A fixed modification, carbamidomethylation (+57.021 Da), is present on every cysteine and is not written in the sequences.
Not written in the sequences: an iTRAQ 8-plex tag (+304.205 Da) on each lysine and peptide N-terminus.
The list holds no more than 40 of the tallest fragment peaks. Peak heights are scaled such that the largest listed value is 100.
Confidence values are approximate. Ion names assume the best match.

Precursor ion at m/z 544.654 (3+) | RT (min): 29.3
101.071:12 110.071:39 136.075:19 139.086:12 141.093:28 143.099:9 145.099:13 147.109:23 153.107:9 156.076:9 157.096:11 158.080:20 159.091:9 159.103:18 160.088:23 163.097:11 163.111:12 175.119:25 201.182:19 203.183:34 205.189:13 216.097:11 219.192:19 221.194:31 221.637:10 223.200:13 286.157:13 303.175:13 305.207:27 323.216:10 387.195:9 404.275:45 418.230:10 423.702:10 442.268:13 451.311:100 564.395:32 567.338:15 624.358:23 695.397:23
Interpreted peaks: y1 (451.311), y2 (564.395), b1 (404.275), b2 (567.338), b3 (624.358), b4 (695.397), Imm-Q (101.071), Imm-Y (136.075), intact tag (305.207)
Best match: VYGATGSQIK
Probability correct: 99%
Monoisotopic mass: 1630.9504 Da | Explained intensity: 37% | Source protein: Alkaline phosphatase (A0A0M4FBH5) | Taxon: Penaeus vannamei | Neutral mass: 1630.940 Da | Residues the ladder does not order: T5-Q8

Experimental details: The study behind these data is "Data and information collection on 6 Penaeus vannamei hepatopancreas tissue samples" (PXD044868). Derived from Penaeus vannamei. Conditions of this sample: material: hepatopancreas; treatment: white spot syndrome virus infection; time: 12 h post infection. Protease for the digest: trypsin. Tandem mass spectra were obtained on Q Exactive HF.